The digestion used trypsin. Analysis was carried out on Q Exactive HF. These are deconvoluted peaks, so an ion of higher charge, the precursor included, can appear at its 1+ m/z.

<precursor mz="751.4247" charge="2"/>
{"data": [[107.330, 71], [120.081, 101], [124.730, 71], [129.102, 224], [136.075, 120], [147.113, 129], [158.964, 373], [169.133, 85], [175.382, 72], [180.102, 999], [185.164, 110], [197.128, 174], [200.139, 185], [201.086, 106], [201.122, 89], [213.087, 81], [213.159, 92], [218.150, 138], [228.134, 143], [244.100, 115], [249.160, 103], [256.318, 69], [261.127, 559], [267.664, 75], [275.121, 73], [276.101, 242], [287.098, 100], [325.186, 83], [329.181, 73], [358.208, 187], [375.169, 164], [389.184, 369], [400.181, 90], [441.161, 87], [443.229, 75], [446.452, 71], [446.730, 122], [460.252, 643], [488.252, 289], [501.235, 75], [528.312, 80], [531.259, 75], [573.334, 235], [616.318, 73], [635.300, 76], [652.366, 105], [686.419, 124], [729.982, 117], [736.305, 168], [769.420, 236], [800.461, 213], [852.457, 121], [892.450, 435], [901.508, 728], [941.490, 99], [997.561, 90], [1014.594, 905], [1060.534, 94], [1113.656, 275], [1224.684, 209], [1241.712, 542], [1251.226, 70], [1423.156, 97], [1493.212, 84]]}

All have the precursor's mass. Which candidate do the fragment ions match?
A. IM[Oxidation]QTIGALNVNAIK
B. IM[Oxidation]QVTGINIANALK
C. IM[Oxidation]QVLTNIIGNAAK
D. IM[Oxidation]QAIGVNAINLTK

IM[Oxidation]QVLTNIIGNAAK, listed as C. A count of matched b and y ions gives 5 for A, 7 for B, 13 for C and 5 for D.

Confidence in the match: very strong, 99%
Interpreted peaks:
ion	m/z
y1	147.113
y2	218.150
y5	460.252
y6	573.334
y7	686.419
y8	800.461
y9	901.508
y10	1014.594
y11	1113.656
y12	1241.712
b2	261.127
b3	389.184
b4	488.252
y1-H2O	129.102
y2-H2O	200.139
y2-NH3	201.122
y5-NH3	443.229
y10-NH3	997.561
y12-NH3	1224.684
b2-CH4SO	197.128
b3-CH4SO	325.186
int VL-CO	185.164
int VL	213.159
int QV	228.134
int M[Oxidation]Q	276.101
int LTN	329.181
int M[Oxidation]QV	375.169